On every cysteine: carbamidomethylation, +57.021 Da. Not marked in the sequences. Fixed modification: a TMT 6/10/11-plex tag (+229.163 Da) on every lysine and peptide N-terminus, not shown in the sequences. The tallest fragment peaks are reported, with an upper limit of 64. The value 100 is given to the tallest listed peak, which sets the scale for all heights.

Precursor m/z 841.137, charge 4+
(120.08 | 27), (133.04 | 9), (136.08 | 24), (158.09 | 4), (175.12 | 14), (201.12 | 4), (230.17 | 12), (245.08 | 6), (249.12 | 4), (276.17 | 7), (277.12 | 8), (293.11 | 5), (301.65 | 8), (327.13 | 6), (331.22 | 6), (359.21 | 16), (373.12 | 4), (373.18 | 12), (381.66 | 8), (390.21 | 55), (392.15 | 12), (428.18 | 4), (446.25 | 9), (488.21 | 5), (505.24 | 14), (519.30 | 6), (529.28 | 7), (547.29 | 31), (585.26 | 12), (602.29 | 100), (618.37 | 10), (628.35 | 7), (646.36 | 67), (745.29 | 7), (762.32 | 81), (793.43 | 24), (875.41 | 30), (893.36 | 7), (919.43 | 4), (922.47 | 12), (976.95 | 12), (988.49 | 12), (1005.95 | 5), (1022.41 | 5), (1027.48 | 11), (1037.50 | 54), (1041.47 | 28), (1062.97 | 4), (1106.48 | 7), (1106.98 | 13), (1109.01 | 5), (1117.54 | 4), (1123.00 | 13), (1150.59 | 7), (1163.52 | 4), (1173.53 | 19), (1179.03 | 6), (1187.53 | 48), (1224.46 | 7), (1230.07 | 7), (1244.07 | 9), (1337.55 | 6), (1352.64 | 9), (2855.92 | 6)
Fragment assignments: 175.12 (y1 +R); 276.17 (y2 +T); 390.21 (y3 +N); 505.24 (y4 +D); 602.29 (y5 +P); 301.65 (y5++); 762.32 (y6 +C); 381.66 (y6++); 875.41 (y7 +L); 988.49 (y8 +L); 1117.54 (y9 +E); 1062.97 (y17++); 1106.48 (y18++ +S); 359.21 (b1 +E); 446.25 (b2 +S); 547.29 (b3 +T); 646.36 (b4 +V); 793.43 (b5 +F); 922.47 (b6 +E); 1037.50 (b7 +D); 1150.59 (b8 +L); 1352.64 (b10 +SD); 919.43 (b14++); 976.95 (b15++ +D); 1041.47 (b16++ +E); 1123.00 (b17++ +Y); 1187.53 (b18++ +E); 1244.07 (b19++ +L); 158.09 (y1-NH3); 373.18 (y3-NH3); 488.21 (y4-NH3); 585.26 (y5-NH3); 745.29 (y6-NH3); 529.28 (b3-H2O); 628.35 (b4-H2O); 331.22 (a1); 519.30 (a3); 618.37 (a4); 201.12 (int(TV)); 245.08 (int(ED)); 249.12 (int(FE-CO)); 277.12 (int(FE)); 293.11 (int(EY)); 327.13 (int(PDN)); 373.12 (int(CPD)); 392.15 (int(FED)); 428.18 (int(PDNT)); 120.08 (imm. F); 133.04 (imm. C(cam)); 136.08 (imm. Y); 230.17 (whole tag); 1106.98 (y18++ isotope)
Peptide call: ESTVFEDLSDEAERDEYELLCPDNTR
Conf.: 0.99
Modified residues: only the fixed ones
Elemental formula: C138[13C]4H218N35[15N]O56S
Calculated mass: 3360.5143 Da
Cleavages seen: 22 of 25
Taxon: Homo sapiens
Order not shown by the fragments: E11-R14

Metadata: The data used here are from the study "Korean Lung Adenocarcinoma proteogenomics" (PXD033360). Sampled organism(s): Homo sapiens. The sample: material: lung tissue; clinical group: never-smoker lung adenocarcinoma without EGFR or ALK alteration; extract: tryptic peptides, high-pH reversed-phase fraction, global proteome; fraction: 22. Enzyme: trypsin. MS/MS on Q Exactive, fragmentation by HCD.